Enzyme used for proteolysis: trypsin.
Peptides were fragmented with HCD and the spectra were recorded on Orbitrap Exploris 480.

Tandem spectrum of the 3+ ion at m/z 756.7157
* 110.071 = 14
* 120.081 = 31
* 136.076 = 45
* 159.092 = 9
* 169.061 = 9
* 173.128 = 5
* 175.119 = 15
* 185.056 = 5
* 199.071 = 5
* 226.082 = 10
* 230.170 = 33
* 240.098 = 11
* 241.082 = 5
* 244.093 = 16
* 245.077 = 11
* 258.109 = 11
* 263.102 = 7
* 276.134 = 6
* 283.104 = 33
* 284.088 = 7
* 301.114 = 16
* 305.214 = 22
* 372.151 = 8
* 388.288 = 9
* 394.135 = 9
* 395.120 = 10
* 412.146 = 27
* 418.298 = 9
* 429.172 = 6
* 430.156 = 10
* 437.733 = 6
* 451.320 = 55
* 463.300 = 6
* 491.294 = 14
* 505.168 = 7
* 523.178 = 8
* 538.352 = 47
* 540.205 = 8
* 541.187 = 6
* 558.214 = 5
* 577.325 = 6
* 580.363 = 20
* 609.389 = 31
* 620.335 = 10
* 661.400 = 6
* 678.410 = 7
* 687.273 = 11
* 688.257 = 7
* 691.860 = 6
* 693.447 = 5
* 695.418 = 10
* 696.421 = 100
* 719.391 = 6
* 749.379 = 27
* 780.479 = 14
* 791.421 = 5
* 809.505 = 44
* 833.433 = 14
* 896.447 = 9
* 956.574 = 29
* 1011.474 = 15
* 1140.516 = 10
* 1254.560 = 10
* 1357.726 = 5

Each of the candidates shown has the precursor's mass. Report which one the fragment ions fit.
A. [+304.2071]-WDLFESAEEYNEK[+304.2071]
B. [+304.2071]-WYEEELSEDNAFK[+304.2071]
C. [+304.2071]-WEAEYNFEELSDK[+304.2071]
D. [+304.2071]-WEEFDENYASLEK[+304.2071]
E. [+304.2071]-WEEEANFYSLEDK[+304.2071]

Option D. Matched b and y ions stand at 4 for A, 2 for B, 3 for C, 11 for D and 4 for E.

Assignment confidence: 99%
Fragment assignments: immonium F at 120.081, immonium Y at 136.076, immonium W at 159.092, whole tag at 305.214, y1 at 451.320, a1 at 463.300, b1 at 491.294, y2 at 580.363, b2 at 620.335, y3 at 693.447, b3 at 749.379, y4 at 780.479, b4 at 896.447, b5 at 1011.474, b6 at 1140.516, b7 at 1254.560